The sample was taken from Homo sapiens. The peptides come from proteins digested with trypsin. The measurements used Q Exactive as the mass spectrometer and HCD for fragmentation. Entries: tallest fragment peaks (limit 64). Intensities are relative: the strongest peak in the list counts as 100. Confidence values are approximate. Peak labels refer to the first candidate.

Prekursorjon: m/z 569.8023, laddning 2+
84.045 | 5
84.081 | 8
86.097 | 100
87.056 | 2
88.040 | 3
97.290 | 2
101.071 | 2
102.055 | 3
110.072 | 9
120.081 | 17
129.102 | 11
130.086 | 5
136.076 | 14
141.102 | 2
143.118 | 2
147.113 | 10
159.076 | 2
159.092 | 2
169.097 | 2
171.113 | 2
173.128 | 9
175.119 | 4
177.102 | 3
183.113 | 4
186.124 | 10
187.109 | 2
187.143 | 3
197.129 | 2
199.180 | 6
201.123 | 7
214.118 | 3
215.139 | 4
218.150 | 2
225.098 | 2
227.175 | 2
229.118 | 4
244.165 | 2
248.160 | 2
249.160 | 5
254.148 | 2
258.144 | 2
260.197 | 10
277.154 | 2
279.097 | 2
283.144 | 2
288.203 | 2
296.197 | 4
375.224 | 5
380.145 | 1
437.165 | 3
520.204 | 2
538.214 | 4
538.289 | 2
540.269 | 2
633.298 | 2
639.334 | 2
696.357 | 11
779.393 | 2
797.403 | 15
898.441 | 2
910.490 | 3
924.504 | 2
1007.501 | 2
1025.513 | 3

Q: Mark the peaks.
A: 86.097 = immonium L/I; 797.403 = y7; 136.076 = immonium Y; 129.102 = y1-H2O; 696.357 = y6; 260.197 = y2; 147.113 = y1; 84.081 = immonium K-NH3; 201.123 = a2; 130.086 = y1-NH3; 375.224 = y3; 229.118 = b2; 215.139 = internal-IT; 187.143 = internal-IT-CO; 1025.513 = y9; 910.490 = y8; 437.165 = internal-GTYD; 88.040 = immonium D; 538.289 = y4; 159.076 = internal-TG; 779.393 = y7-H2O; 1007.501 = y9-H2O; 639.334 = y5; 279.097 = internal-YD; 197.129 = internal-IT-H2O; 380.145 = internal-TYD

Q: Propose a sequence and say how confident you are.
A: LS(+27.99)ITGTYDLK [85%] or other [15%]

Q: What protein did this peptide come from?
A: Alpha-1-antitrypsin (SERPINA1, P01009), residues 315 to 324.

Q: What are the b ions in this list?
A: b2.

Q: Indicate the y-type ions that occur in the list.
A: y1, y2, y3, y4, y5, y6, y7, y8 and y9.